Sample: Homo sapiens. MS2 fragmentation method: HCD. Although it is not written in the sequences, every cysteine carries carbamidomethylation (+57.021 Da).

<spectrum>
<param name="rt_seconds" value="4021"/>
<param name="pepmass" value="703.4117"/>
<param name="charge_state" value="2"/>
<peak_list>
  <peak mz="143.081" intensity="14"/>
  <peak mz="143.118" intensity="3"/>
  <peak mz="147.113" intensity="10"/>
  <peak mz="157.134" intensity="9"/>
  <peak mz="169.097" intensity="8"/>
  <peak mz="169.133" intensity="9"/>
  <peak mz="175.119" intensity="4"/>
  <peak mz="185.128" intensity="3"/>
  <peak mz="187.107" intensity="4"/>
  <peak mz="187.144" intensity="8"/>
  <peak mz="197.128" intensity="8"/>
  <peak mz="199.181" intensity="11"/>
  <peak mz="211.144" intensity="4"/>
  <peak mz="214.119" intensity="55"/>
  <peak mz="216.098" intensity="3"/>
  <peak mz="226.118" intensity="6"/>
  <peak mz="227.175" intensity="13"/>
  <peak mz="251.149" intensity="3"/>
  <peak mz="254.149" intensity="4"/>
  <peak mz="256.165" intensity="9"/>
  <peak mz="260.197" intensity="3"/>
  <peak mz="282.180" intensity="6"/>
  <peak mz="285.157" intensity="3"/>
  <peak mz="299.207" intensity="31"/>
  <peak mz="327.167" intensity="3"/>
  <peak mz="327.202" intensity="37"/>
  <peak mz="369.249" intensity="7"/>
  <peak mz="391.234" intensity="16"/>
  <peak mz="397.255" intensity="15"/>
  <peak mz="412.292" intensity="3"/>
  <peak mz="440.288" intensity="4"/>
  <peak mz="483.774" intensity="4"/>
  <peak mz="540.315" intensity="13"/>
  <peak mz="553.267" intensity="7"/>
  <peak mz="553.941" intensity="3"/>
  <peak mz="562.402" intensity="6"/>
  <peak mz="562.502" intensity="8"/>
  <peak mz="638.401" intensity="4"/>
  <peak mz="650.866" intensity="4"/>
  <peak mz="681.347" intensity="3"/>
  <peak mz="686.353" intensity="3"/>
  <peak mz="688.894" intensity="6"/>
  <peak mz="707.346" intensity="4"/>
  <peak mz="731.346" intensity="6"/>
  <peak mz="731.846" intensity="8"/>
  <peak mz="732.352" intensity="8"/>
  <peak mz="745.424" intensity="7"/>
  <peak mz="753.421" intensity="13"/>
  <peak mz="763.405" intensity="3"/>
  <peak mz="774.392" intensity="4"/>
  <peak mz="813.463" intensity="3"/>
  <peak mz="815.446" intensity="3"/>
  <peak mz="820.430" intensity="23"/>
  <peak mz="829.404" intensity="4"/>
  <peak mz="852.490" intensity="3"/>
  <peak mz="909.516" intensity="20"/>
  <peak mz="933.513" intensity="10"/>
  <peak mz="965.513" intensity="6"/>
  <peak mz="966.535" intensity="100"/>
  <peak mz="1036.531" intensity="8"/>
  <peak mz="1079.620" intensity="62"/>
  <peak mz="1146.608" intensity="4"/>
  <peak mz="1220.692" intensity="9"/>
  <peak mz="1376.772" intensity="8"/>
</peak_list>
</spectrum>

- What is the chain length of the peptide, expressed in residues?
  It contains 14 residues.

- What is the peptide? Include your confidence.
  AAAILGGVDQIHIK (prob. 0.99)

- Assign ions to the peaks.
  y(1)+ +K = 147.113; y(2)+ +I = 260.197; y(3)+ +H = 397.255; y(5)+ +QI = 638.401; y(6)+ +D = 753.421; y(7)+ +V = 852.490; y(8)+ +G = 909.516; y(9)+ +G = 966.535; y(9)++ = 483.774; y(10)+ +L = 1079.620; y(10)++ = 540.315; b(2)+ +AA = 143.081; b(3)+ +A = 214.119; b(4)+ +I = 327.202; b(5)+ +L = 440.288; a(4)+ = 299.207; a(5)+ = 412.292; int(AI-CO) = 157.134; int(AI) = 185.128; int(IL-CO) = 199.181; int(IL) = 227.175; int(IH) = 251.149; int(AAI) = 256.165; int(AAIL) = 369.249

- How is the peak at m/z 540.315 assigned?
  m/z 540.315: y(10)++, the last 10 residues (LGGVDQIHIK), charge 2+.